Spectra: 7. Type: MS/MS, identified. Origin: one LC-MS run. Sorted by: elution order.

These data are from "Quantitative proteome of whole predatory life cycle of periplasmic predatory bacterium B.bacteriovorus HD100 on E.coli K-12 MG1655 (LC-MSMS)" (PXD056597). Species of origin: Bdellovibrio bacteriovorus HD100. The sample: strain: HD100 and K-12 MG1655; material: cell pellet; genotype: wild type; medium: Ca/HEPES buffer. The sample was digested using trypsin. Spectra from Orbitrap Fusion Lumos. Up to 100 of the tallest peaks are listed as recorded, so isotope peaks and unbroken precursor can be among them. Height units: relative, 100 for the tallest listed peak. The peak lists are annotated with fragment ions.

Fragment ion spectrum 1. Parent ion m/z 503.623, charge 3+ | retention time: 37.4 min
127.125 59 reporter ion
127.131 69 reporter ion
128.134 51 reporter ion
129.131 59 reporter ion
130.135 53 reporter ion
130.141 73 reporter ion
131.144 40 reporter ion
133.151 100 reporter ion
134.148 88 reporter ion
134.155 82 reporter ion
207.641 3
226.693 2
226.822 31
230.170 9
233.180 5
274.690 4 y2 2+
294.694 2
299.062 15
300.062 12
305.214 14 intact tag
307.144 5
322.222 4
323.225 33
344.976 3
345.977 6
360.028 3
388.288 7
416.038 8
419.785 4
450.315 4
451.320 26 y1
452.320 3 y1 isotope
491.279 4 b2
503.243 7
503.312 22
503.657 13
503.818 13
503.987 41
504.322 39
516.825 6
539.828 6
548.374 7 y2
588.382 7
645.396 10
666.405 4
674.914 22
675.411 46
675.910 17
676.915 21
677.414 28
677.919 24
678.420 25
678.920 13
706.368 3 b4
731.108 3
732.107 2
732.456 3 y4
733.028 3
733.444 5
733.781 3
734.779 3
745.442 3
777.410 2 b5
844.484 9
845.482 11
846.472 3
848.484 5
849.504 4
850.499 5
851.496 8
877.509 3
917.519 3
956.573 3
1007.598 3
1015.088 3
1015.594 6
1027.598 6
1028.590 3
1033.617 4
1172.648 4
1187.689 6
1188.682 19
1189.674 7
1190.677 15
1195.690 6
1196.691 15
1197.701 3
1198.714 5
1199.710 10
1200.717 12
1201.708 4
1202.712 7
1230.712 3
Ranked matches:
- [+304.2071]-DASQAPSPK[+304.2071] (0.90)
PTMs: a TMTpro tag on the N-terminus and a TMTpro tag on K9; Matched intensity: 50%; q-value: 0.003

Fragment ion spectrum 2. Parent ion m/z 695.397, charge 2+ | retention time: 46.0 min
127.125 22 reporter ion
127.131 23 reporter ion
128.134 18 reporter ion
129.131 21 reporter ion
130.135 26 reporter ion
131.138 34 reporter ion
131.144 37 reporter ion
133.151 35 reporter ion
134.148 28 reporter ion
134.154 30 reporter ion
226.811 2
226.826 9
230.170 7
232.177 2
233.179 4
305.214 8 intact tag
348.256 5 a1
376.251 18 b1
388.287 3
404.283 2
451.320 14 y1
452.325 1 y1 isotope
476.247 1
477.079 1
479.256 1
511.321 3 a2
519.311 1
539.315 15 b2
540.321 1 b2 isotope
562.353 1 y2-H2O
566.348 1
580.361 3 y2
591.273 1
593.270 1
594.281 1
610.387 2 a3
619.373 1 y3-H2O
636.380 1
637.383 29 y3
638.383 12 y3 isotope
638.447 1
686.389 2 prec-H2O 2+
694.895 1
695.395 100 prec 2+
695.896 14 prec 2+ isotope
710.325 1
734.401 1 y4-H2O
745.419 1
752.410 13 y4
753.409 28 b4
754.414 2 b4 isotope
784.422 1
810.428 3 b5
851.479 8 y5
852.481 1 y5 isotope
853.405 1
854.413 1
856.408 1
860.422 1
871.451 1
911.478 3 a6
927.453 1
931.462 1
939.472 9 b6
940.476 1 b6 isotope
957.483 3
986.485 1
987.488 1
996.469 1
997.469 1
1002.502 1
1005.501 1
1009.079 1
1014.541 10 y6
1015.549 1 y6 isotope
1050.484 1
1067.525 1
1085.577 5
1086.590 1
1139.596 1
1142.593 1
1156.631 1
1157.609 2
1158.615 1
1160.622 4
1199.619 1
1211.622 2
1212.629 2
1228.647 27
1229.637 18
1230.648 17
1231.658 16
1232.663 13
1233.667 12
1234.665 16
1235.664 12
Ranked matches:
- [+304.2071]-AYVDGEK[+304.2071] (0.99)
PTMs: a TMTpro tag on the N-terminus and a TMTpro tag on K7; Matched intensity: 74%; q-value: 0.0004

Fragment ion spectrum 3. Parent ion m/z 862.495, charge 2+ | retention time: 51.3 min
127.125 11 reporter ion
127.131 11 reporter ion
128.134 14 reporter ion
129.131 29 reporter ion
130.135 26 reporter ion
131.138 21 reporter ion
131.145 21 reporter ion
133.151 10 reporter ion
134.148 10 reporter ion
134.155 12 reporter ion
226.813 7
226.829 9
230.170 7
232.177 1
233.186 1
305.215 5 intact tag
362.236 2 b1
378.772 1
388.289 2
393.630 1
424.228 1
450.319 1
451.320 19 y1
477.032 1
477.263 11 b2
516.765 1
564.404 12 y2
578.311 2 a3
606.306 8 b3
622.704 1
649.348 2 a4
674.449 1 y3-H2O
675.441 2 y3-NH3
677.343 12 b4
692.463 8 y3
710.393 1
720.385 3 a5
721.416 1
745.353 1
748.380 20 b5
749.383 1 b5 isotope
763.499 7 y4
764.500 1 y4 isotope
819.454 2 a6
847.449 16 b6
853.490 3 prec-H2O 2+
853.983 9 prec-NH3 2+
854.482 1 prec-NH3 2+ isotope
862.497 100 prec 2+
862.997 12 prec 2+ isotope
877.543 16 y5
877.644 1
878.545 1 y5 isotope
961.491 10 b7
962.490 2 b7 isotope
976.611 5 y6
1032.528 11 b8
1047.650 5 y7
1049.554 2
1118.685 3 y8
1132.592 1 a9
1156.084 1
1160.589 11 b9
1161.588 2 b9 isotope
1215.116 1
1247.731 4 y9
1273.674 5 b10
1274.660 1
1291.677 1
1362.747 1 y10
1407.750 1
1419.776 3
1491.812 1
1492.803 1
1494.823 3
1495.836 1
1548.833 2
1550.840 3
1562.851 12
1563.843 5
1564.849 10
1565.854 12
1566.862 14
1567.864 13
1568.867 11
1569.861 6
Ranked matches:
- [+304.2071]-GDEAAVNAQLK[+304.2071] (0.99)
PTMs: a TMTpro tag on the N-terminus and a TMTpro tag on K11; Matched intensity: 78%; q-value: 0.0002

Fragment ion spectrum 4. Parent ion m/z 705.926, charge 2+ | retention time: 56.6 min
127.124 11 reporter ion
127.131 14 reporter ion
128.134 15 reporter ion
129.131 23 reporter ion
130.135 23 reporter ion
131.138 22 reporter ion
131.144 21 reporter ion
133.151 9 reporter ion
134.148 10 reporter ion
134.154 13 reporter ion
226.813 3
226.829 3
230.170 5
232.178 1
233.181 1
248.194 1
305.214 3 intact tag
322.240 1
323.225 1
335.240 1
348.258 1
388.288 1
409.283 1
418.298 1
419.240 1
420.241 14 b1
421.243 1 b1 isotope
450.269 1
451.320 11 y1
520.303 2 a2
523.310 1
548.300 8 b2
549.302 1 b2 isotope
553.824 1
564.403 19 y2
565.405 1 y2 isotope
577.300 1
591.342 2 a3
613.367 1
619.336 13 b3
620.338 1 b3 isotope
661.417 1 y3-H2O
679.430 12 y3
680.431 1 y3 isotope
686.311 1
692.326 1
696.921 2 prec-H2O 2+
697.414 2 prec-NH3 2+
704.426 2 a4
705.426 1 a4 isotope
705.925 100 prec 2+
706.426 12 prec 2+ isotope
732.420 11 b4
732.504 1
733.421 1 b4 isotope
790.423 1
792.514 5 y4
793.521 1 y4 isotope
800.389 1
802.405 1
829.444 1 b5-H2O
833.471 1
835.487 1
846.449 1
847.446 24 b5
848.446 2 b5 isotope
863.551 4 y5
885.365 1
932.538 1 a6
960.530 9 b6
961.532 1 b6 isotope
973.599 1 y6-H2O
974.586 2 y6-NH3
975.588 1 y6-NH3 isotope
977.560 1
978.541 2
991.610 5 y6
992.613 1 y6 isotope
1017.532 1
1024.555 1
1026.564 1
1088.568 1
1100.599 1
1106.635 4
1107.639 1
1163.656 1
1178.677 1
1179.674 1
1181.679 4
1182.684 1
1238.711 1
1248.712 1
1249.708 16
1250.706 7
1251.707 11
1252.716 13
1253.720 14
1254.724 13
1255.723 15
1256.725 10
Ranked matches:
- [+304.2071]-DQAIDLK[+304.2071] (0.99)
PTMs: a TMTpro tag on the N-terminus and a TMTpro tag on K7; Matched intensity: 75%; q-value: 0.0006

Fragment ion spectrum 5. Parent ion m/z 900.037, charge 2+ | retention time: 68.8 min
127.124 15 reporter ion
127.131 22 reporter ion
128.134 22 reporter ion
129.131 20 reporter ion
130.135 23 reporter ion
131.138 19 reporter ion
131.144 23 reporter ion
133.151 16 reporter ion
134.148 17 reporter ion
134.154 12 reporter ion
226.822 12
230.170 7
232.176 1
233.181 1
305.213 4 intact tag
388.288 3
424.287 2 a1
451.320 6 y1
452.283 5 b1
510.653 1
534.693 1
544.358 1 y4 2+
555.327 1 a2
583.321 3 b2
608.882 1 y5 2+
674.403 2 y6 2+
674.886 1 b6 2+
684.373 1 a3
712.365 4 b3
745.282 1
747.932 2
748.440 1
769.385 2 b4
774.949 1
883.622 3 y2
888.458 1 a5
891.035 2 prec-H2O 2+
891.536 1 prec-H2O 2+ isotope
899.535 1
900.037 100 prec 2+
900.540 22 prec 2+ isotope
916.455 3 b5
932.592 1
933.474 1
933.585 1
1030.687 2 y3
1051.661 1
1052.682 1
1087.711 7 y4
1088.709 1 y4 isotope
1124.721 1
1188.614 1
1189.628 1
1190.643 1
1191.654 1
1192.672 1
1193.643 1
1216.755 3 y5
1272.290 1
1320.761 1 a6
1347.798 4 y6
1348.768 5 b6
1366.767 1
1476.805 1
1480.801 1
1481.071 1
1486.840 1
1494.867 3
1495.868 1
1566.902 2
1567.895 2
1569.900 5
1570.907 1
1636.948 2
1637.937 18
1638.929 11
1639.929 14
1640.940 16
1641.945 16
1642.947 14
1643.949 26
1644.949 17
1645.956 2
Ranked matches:
- [+304.2071]-FMEGFK[+304.2071]K[+304.2071] (0.99)
PTMs: a TMTpro tag on the N-terminus, a TMTpro tag on K6 and a TMTpro tag on K7; Matched intensity: 65%; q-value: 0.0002

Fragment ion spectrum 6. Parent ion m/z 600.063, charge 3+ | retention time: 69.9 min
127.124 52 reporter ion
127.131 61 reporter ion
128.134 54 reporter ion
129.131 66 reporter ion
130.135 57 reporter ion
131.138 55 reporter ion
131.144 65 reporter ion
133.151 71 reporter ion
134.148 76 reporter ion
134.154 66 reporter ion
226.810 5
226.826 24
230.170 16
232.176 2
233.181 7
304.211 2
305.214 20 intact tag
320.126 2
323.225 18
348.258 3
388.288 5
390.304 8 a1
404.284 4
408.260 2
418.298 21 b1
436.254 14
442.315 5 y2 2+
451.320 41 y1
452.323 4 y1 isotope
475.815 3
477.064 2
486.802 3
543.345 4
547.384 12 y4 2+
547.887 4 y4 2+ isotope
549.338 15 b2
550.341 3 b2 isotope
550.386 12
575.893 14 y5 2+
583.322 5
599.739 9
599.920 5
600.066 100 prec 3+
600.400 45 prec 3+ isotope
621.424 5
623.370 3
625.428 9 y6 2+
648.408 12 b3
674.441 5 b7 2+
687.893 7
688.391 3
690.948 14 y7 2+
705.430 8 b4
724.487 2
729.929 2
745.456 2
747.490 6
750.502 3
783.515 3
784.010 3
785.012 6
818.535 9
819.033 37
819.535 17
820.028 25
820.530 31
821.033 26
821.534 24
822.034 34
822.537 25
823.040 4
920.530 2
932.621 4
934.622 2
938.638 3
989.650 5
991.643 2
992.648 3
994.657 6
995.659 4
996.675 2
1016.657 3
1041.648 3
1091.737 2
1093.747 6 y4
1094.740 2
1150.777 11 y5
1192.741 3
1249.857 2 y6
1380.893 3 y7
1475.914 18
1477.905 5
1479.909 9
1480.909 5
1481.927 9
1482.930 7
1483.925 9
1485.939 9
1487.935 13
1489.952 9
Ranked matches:
- [+304.2071]-LMVGPLK[+304.2071]K[+304.2071] (0.99)
PTMs: a TMTpro tag on the N-terminus, a TMTpro tag on K7 and a TMTpro tag on K8; Matched intensity: 63%; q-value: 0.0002

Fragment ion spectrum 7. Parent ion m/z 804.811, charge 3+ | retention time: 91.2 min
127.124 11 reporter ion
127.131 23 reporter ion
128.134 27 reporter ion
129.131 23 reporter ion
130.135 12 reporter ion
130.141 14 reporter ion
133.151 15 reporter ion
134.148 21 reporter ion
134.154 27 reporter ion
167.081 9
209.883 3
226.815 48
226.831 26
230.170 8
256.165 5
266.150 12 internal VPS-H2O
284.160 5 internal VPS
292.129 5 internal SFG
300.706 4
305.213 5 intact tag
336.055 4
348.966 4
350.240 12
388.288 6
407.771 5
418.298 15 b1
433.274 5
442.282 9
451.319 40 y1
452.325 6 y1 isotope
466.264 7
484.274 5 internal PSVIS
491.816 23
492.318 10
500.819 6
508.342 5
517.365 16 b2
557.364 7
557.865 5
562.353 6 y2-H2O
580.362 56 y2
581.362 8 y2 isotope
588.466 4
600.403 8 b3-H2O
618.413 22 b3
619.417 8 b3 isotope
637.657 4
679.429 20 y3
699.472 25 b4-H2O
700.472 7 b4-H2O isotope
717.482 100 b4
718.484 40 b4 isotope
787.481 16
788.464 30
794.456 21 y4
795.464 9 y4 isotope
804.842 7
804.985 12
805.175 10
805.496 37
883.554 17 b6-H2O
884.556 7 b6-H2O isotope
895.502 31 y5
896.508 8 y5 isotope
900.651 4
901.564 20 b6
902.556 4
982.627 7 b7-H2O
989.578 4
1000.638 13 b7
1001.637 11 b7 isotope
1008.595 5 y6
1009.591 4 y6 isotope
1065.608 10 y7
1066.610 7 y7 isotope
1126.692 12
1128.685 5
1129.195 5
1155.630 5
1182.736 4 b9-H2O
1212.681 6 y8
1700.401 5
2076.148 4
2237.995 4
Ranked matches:
- [+304.2071]-IVTVPSVISFGITDVEK[+304.2071] (0.99)
PTMs: a TMTpro tag on the N-terminus and a TMTpro tag on K17; Matched intensity: 67%; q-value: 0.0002